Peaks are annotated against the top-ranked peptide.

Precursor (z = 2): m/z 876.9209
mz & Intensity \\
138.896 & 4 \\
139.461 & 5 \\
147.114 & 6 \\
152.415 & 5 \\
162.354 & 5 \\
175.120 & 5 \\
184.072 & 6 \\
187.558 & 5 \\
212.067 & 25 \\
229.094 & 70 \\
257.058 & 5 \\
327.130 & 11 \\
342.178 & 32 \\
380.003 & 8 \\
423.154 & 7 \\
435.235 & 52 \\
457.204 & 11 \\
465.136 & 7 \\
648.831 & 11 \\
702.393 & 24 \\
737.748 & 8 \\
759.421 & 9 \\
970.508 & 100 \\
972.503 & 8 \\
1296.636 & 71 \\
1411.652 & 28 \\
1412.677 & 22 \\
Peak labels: 175.12 -> y1 +R | 435.24 -> y3 +PY | 702.39 -> y6 +PGL | 759.42 -> y7 +G | 970.51 -> y9 +PN | 1296.64 -> y12 +PND | 648.83 -> y12^2 | 1411.65 -> y13 +D | 229.09 -> b2 +NN | 342.18 -> b3 +I | 457.20 -> b4 +D | 212.07 -> b2-NH3 | 327.13 -> int(DPN)
Interpretation: NNIDPNDPNGPGLPYR 0.99
Modified residues: none; Formula: C75H113N23O26; Precursor error: +2.6 ppm; Share of listed intensity explained: 82%; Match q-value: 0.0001; Order not shown by the fragments: P5-D7, P8-N9, P11-L13, P14-Y15

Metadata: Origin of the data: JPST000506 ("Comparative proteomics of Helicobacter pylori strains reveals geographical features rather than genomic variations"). Sample details: organism: Helicobacter pylori. The peptides result from digestion with trypsin.